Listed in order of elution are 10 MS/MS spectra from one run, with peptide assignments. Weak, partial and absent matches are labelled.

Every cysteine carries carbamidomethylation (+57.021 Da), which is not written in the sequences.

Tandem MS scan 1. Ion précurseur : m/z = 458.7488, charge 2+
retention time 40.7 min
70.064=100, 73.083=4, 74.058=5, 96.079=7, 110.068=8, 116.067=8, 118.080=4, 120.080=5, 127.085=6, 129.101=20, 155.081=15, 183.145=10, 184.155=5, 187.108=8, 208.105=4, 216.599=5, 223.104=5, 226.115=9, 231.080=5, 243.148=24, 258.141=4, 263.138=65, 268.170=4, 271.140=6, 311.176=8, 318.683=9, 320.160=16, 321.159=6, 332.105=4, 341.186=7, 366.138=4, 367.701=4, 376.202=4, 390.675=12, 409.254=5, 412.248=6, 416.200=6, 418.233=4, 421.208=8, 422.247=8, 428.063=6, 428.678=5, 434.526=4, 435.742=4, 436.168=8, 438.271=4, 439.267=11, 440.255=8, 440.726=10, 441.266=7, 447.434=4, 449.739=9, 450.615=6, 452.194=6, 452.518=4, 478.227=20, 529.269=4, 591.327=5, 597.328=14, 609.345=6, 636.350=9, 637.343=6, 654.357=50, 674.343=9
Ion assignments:
* 263.138 = y2 +PF
* 320.160 = y3 +G
* 421.208 = y4 +T
* 478.227 = y5 +G
* 674.343 = y7 +PV
* 243.148 = b2 +KN
* 439.267 = b4 +PV
* 597.328 = b6 +GT
* 654.357 = b7 +G
* 376.202 = b8^2 +P
* 226.115 = b2-17
* 422.247 = b4-17
* 636.350 = b7-18
* 637.343 = b7-17
* 318.683 = b7-18^2
* 367.701 = b8-17^2
* 449.739 = precursor-18^2
* 127.085 = int GP-28
* 155.081 = int GP
* 258.141 = int VGT
* 70.064 = Imm-P
* 74.058 = Imm-T
* 120.080 = Imm-F
Likeliest peptide: KNPVGTGPF
Reliability: firm
Other contenders: none close
Precursor mass error: +1.8 ppm; Residues whose order the peaks leave open: K1-N2, P3-V4

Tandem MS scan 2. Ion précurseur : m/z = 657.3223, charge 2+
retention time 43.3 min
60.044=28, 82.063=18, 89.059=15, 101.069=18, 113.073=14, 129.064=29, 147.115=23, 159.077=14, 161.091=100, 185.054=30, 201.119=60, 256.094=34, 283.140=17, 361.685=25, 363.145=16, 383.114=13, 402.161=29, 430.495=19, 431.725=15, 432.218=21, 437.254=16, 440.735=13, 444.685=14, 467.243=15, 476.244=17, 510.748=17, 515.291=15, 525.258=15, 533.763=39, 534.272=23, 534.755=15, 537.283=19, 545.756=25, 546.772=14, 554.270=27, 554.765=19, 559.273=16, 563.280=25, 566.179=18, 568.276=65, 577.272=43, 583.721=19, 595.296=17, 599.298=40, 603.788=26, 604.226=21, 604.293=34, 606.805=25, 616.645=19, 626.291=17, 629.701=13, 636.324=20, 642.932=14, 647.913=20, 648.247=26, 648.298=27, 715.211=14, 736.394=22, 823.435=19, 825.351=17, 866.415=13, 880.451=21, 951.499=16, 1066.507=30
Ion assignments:
* 161.091 = y2 +AA
* 363.145 = y4 +DS
* 201.119 = b2 +SL
* 437.254 = b4 +VH
* 736.394 = b7 +ADL
* 823.435 = b8 +S
* 880.451 = b9 +G
* 440.735 = b9^2
* 951.499 = b10 +A
* 476.244 = b10^2
* 1066.507 = b11 +D
* 533.763 = b11^2
* 577.272 = b12^2 +S
* 431.725 = b9-18^2
* 467.243 = b10-18^2
* 568.276 = b12-18^2
* 603.788 = b13-18^2
* 60.044 = a1
* 604.293 = b13-18^2 M+1
Likeliest peptide: SLVHADLSGADSAA
Reliability: firm
Other contenders: none close
Precursor mass error: +3.1 ppm; Residues whose order the peaks leave open: S1-L2, V3-H4, A5-L7

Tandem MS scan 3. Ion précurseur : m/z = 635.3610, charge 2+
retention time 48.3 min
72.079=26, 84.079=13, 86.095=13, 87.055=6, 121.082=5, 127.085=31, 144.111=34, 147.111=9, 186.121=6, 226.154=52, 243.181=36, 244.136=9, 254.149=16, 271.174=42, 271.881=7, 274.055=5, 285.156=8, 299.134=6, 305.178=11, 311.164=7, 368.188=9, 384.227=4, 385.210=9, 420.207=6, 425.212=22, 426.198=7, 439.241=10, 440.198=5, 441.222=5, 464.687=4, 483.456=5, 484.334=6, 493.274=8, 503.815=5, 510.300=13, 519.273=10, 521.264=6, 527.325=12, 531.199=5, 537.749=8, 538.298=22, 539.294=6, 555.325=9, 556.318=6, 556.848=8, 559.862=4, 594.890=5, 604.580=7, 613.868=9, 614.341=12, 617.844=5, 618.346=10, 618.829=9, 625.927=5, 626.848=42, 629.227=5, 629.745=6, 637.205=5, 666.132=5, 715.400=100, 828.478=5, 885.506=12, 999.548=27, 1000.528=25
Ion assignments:
* 147.111 = y1 +K
* 305.178 = y3 +GT
* 420.207 = y4 +D
* 519.273 = y5 +V
* 618.346 = y6 +V
* 715.400 = y7 +P
* 828.478 = y8 +I
* 885.506 = y9 +G
* 999.548 = y10 +N
* 271.174 = b2 +K[+43.0058]V
* 555.325 = b5 +NGI
* 254.149 = b2-17
* 368.188 = b3-17
* 425.212 = b4-17
* 538.298 = b5-17
* 144.111 = a1
* 243.181 = a2
* 527.325 = a5
* 626.848 = precursor-17^2
* 285.156 = int NGI
* 72.079 = Imm-V
* 84.079 = Imm-K-17
* 86.095 = Imm-L/I
* 87.055 = Imm-N
Likeliest peptide: K[+43.0058]VNGIPVVDGTK
Reliability: good
Other contenders: none close
Precursor mass error: -1.1 ppm; Residues whose order the peaks leave open: K1-V2, G10-T11

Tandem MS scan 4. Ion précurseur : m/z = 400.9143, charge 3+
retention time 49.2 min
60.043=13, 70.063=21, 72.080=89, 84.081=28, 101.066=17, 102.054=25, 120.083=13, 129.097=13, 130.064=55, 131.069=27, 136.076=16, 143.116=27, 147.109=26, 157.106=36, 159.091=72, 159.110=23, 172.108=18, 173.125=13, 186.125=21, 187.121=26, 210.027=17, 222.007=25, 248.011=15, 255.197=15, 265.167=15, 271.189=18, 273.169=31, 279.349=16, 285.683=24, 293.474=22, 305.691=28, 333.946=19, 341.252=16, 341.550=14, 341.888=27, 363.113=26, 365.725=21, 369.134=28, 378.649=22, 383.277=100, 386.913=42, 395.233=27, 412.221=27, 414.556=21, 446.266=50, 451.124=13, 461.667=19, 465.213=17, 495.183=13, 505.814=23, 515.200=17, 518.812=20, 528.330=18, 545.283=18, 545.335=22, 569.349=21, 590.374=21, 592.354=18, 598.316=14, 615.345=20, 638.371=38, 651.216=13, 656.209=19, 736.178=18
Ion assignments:
* 147.109 = y1 +K
* 446.266 = y3 +K[+43.0058]Q
* 545.335 = y4 +V
* 273.169 = y4^2
* 383.277 = b3 +RLL
* 569.349 = b4 +W
* 615.345 = y5-17
* 638.371 = b5-18
* 395.233 = precursor-17^3
* 60.043 = Imm-S
* 72.080 = Imm-V
* 84.081 = Imm-K-17
* 159.091 = Imm-W
Likeliest peptide: RLLWSVK[+43.0058]QK
Reliability: tentative
Other contenders: RLLWSVKQK[+43.0058] [speculative]

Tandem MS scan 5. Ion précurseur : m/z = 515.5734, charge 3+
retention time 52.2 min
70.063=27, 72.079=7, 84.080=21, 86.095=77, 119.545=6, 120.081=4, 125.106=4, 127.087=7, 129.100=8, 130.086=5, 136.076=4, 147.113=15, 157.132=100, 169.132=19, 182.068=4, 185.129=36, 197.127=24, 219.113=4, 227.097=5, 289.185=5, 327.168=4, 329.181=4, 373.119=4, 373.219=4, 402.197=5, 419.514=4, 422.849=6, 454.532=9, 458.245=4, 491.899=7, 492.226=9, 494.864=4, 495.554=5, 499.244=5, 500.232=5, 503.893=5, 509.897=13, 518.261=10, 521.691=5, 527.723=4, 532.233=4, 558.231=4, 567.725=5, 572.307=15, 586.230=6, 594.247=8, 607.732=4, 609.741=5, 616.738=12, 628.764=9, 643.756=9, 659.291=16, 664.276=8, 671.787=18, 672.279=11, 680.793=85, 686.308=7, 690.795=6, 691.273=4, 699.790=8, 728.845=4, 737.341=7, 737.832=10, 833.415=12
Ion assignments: no assignments
Likeliest peptide: unassigned

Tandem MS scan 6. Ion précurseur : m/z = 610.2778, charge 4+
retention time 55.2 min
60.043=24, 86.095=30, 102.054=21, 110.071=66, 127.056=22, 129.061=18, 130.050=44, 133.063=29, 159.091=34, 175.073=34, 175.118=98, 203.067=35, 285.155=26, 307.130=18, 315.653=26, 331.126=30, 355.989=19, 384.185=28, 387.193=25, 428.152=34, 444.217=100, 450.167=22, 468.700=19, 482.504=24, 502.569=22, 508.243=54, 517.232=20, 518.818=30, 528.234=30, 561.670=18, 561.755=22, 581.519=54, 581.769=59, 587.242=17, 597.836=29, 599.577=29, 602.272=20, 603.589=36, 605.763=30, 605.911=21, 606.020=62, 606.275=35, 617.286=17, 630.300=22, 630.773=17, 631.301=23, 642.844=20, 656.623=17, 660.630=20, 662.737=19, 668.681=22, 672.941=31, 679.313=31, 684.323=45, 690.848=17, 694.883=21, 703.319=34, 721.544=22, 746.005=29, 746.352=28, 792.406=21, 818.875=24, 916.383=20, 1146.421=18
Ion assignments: no assignments
Likeliest peptide: no reliable match

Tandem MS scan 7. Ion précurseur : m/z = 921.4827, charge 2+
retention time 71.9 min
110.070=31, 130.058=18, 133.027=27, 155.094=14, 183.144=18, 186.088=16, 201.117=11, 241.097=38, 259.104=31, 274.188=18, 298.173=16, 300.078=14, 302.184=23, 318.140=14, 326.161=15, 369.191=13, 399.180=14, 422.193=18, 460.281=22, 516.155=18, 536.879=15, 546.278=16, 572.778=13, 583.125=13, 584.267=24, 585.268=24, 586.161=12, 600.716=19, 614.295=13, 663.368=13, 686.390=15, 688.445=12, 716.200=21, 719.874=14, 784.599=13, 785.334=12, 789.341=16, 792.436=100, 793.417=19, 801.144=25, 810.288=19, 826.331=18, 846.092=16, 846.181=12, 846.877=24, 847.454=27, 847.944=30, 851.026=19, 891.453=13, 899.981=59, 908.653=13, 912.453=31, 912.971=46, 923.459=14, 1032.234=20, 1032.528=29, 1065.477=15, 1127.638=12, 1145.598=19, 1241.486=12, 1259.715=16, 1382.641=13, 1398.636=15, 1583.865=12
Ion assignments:
* 274.188 = y2 +VR
* 460.281 = y4 +SV
* 1032.528 = y9
* 686.390 = y12^2 +ILL
* 1583.865 = y14 +PD
* 792.436 = y14^2
* 259.104 = b2 +[+43.0058]-SQ
* 584.267 = b5 +PDI
* 847.454 = y15-18^2
* 847.944 = y15-17^2
* 241.097 = b2-18
* 793.417 = b7-17
* 912.971 = precursor-17^2
Likeliest peptide: [+43.0058]-SQPDILLDDDKVSVVR
Reliability: tentative
Other contenders: none close

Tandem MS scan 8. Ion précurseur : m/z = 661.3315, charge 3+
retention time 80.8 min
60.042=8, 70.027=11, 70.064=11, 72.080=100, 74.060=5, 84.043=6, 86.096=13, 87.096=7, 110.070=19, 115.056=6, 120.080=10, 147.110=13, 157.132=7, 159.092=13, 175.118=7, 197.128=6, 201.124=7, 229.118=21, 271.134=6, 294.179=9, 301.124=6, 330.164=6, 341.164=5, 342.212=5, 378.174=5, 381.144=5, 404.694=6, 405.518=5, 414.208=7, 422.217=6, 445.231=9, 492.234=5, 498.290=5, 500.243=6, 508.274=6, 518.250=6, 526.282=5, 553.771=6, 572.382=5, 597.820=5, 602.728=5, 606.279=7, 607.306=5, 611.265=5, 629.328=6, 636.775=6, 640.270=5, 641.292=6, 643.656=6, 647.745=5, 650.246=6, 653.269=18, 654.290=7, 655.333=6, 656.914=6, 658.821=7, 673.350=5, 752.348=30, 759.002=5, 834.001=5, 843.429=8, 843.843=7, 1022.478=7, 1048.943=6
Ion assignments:
* 147.110 = y1 +K
* 74.060 = y1^2
* 294.179 = y2 +F
* 653.269 = y5 +N[+0.9840]DE
* 752.348 = y6 +V
* 1022.478 = y9 +GNV
* 229.118 = b2 +VE
* 330.164 = b3 +T
* 526.282 = b5 +PV
* 673.350 = b6 +F
* 508.274 = b5-18
* 843.429 = b8-18
* 201.124 = a2
* 498.290 = a5
* 655.333 = precursor-18^3
* 197.128 = int PV
* 70.064 = Imm-P
* 72.080 = Imm-V
* 84.043 = Imm-E-18
* 120.080 = Imm-F
Likeliest peptide: VETPVFTSVGNVVN[+0.9840]DEFK
Reliability: good
Other contenders: none close
Precursor mass error: +2.3 ppm; Residues whose order the peaks leave open: V1-E2, P4-V5, T7-V9, G10-V12, N14-E16

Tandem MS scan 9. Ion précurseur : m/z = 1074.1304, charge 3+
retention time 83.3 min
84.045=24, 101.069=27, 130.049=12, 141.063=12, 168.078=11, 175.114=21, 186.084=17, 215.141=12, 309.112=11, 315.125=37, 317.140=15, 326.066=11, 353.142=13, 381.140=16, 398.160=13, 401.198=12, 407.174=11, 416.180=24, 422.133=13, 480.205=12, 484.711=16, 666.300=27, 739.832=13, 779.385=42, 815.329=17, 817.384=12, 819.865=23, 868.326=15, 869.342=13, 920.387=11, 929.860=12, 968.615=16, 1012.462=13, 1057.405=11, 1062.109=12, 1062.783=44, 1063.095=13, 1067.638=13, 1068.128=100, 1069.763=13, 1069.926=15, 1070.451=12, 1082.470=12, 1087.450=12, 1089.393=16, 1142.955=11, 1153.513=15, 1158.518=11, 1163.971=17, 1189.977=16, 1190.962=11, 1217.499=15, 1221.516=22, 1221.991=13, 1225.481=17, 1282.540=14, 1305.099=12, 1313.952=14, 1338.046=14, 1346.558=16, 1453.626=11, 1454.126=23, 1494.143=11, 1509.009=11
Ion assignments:
* 168.078 = y2^2 +CR
* 666.300 = y5 +PYA
* 779.385 = y6 +L
* 1082.470 = y9 +GMD
* 1153.513 = y10 +A
* 868.326 = y15^2
* 1189.977 = y21^2
* 1225.481 = y22^2 +A
* 1346.558 = y24^2 +EL
* 1453.626 = y26^2 +TI
* 186.084 = b2 +QG
* 315.125 = b3 +E
* 416.180 = b4 +T
* 317.140 = y2-18
* 1338.046 = y24-17^2
* 398.160 = b4-18
* 101.069 = a1
* 1068.128 = precursor-18^3
* 84.045 = Imm-E-18
* 1454.126 = y26^2 M+1
Likeliest peptide: QGETIELASNETVLDQGEDAGMDLPYACR with a calcium ion in place of two protons (+37.947 Da) (unlocalised)
Reliability: tentative
Other contenders: none close

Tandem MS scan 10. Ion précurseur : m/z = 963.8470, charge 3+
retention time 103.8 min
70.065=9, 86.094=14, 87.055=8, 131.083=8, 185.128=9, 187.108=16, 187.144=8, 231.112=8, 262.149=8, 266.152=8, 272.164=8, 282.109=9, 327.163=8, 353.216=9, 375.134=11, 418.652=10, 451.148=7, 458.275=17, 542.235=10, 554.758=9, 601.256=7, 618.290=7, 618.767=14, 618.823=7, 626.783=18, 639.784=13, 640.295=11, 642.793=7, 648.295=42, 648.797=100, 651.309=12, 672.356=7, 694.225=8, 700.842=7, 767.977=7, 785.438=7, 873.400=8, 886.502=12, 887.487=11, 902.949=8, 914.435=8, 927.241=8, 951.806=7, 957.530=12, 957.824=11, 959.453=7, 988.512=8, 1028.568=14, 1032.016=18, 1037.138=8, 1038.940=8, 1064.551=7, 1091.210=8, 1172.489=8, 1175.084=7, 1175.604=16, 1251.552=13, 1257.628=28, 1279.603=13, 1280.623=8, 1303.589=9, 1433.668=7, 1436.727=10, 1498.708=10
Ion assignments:
* 262.149 = y2 +SR
* 458.275 = y4 +PV
* 672.356 = y6 +DV
* 785.438 = y7 +I
* 886.502 = y8 +T
* 957.530 = y9 +A
* 1028.568 = y10 +A
* 902.949 = y18^2
* 1175.084 = y24^2
* 185.128 = b2 +LA
* 272.164 = b3 +S
* 353.216 = b4-18
* 957.824 = precursor-18^3
* 70.065 = Imm-P
* 86.094 = Imm-L/I
Likeliest peptide: LASVGITSVSGLAAADPSEIAATIDVPVSR plus a sodium ion in place of a proton (+21.982 Da), site not determined
Reliability: tentative
Other contenders: none close

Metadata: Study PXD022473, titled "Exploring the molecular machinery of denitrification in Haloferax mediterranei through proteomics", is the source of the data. The sample originates from Haloferax mediterranei ATCC 33500. Conditions of this sample: strain: R-4 (ATCC 33500); material: membrane fraction (detergent micelles); genotype: wild type; treatment: anaerobic with 50 mM nitrate (denitrifying); time: 6 days anaerobic incubation; medium: 20% salt water with 0.5% yeast extract; extract: Triton X-100 solubilised membrane proteins; method: reversed-phase peptide LC, positive ESI QTOF, Auto MS/MS. Digestion of the proteins employed trypsin. Precursor fragmentation: CID.